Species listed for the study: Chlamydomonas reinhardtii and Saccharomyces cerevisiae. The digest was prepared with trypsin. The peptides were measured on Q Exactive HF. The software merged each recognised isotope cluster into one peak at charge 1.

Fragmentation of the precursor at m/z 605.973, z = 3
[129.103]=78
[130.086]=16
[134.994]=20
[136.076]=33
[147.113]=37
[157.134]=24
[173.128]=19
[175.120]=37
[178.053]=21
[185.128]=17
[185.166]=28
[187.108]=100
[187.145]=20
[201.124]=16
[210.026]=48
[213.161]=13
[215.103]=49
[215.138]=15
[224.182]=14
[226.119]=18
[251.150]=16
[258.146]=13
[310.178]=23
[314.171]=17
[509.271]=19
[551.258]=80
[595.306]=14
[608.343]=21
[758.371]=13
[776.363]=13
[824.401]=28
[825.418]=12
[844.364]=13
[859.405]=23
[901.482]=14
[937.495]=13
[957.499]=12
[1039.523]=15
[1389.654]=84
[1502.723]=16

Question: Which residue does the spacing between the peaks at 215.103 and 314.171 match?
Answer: The difference is 99.068, which corresponds to valine (V), residue mass 99.068.

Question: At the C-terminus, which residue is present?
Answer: K, that is, lysine.

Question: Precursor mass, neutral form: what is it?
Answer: It is 1814.897 Da, since (m/z − 1.00728) × 3 gives that value.

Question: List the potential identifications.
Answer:
  DVVITSDEAKYGVEYK, 99%

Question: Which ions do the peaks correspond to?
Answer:
- y1-H2O, 129.103
- y1-NH3, 130.086
- imm Y, 136.076
- y1, 147.113
- int. VI-CO, 185.166
- a2, 187.108
- int. IT-CO, 187.145
- int. VI, 213.161
- b2, 215.103
- int. IT, 215.138
- y2, 310.178
- b3, 314.171
- y5, 595.306
- y6, 758.371
- b8, 859.405
- y8, 957.499
- y12, 1389.654
- y13, 1502.723